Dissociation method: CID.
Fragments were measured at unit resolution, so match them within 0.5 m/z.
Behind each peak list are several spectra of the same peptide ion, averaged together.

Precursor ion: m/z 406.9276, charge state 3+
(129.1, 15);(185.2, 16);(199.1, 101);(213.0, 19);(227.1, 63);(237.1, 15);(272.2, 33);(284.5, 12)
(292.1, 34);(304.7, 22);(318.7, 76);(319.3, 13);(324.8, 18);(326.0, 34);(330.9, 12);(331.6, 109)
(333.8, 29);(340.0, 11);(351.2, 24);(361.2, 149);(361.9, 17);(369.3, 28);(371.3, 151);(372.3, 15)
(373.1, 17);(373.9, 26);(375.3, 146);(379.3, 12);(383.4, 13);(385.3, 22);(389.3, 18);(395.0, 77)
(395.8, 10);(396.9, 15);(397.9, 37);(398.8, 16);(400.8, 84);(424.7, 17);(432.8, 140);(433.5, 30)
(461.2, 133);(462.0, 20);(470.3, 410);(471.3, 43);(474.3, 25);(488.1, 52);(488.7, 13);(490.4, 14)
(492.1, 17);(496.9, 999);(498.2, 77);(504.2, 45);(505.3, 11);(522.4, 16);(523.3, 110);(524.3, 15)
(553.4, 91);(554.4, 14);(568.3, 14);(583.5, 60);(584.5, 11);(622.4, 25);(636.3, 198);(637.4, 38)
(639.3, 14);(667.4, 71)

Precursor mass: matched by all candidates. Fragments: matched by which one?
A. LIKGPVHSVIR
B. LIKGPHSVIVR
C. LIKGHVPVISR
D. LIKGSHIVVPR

D, which is LIKGSHIVVPR. Series b and y, matched ions: 8 for A, 5 for B, 9 for C and 16 for D.

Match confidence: high, 99%
Fragment annotation: 272.2 y2, 371.3 y3, 470.3 y4, 583.5 y5, 292.1 y5^2+, 361.2 y6^2+, 432.8 y8^2+, 496.9 y9^2+, 331.6 y9^3+, 553.4 y10^2+, 227.1 b2, 636.3 b6, 318.7 b6^2+, 375.3 b7^2+, 474.3 b9^2+, 523.3 b10^2+, 199.1 a2, 372.3 y3 isotope, 471.3 y4 isotope, 584.5 y5 isotope, 637.4 b6 isotope